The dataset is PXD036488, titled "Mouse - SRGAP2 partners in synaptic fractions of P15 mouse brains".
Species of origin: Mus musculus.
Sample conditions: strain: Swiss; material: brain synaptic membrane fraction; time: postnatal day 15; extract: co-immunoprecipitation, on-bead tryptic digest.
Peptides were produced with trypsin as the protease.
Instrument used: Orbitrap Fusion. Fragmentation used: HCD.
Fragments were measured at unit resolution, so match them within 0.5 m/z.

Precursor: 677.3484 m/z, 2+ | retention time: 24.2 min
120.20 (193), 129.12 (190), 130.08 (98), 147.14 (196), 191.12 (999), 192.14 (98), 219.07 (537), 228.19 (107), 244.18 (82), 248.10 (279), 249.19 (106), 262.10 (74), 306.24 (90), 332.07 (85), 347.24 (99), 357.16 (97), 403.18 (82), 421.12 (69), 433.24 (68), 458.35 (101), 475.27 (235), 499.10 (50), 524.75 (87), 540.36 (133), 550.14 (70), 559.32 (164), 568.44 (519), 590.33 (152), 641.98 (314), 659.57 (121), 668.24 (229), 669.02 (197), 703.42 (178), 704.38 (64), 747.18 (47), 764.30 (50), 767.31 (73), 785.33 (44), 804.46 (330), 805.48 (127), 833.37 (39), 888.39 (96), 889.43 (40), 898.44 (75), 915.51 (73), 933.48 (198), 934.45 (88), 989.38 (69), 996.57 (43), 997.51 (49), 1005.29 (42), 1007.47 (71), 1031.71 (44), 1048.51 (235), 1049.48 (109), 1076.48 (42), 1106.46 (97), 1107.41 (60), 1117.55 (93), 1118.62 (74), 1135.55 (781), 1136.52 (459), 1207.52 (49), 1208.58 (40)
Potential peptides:
* AFSDETLDKVTK (0.99)
Molecular formula: C59H96N14O22
Monoisotopic mass: 1352.6824 Da
Matched intensity: 79%
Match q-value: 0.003
Measured neutral mass: 1352.682 Da
Peptide ends: one end was not made by the enzyme
Annotated peaks: y1 (147.14); y2 (248.10); y3 (347.24); y4 (475.27); y5 (590.33); y6 (703.42); y7 (804.46); y8 (933.48); y9 (1048.51); y9^2 (524.75); y10 (1135.55); y10^2 (568.44); y11^2 (641.98); b2 (219.07); b3 (306.24); b4 (421.12); b5 (550.14); b7 (764.30); b9 (1007.47); b10 (1106.46); b11 (1207.52); y1-18 (129.12); y8-18 (915.51); y10-18 (1117.55); y10-18^2 (559.32); b9-18 (989.38); a2 (191.12); b4-18 or y7^2 (403.18); y4-17 or y8-18^2 (458.35); precursor-18^2 (668.24); F immonium (120.20); y6 isotope (704.38); y7 isotope (805.48); y8 isotope (934.45); y9 isotope (1049.48); b10 isotope (1107.41); y10 isotope (1136.52); b11 isotope (1208.58)